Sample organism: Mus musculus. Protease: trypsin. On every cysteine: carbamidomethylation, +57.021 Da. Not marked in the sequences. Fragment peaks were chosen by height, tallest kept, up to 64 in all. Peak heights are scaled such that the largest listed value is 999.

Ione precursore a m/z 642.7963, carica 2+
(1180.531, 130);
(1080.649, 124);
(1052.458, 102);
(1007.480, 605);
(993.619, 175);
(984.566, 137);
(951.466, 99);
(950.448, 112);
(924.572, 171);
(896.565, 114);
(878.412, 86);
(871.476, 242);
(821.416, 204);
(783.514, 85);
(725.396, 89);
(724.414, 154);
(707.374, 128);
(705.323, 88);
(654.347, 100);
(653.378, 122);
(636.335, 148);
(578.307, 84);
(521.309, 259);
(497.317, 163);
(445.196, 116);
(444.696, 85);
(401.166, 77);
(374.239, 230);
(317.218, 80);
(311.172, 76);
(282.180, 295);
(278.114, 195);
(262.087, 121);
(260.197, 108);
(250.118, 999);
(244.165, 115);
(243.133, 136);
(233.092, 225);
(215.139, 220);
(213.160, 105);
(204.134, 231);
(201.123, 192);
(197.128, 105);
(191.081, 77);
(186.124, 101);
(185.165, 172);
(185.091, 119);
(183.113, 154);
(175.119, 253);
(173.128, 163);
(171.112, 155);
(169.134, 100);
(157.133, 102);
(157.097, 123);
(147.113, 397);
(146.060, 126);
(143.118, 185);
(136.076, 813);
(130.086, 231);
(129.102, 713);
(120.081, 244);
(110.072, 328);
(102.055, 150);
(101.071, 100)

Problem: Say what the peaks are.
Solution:
250.118  a2
136.076  Y immonium
129.102  y1-H2O
1007.480  y10
147.113  y1
521.309  y5
120.081  F immonium
130.086  y1-NH3
204.134  y2
374.239  y4
821.416  y8
278.114  b2
102.055  E immonium
636.335  y6
707.374  y7
186.124  y2-H2O
317.218  y3

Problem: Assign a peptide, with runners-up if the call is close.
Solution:
* NYGENADFGLGK, 99%

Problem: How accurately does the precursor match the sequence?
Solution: That is an error of -0.1 ppm, since the calculated m/z is 642.7964.